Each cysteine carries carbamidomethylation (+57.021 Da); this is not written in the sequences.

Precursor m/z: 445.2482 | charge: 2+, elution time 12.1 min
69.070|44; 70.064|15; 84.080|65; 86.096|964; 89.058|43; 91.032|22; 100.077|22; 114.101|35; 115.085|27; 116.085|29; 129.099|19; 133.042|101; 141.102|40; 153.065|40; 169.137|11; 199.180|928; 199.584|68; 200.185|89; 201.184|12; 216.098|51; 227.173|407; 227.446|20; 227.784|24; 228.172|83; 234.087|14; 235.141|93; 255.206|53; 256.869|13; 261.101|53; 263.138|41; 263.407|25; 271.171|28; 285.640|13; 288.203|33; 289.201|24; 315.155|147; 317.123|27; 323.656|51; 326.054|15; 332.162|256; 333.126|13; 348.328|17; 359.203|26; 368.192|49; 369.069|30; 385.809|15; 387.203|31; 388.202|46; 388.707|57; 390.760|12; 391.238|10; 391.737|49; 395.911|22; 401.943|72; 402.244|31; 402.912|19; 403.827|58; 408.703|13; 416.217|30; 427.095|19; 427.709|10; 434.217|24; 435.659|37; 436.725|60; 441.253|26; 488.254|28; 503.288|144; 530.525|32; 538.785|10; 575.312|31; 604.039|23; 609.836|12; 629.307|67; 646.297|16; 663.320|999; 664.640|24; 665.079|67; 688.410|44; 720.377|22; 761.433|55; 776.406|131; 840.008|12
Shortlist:
  LICTNIR (about even, 45%)
  LICTNLR (about even, 45%)
The I/L forms fit the peaks equally well.
Peak annotations under the best match: 86.096 is imm L/I | 133.042 is imm C(cam) | 199.180 is a2 | 200.185 is a2+i | 216.098 is TN internal | 227.173 is b2 | 271.171 is y2-NH3 | 288.203 is y2 | 323.656 is y5-NH3²⁺ | 332.162 is y5²⁺ | 359.203 is a3 | 387.203 is b3 | 388.707 is y6²⁺ | 402.244 is y3 | 488.254 is b4 | 503.288 is y4 | 646.297 is y5-NH3 | 663.320 is y5 | 776.406 is y6

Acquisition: The sample comes from Equus caballus. Experimental condition: material: spermatozoa; method: reversed-phase UHPLC, positive ESI, Q-TOF, auto MS/MS, label-free. The digesting enzyme was trypsin. Spectra were acquired by CID fragmentation.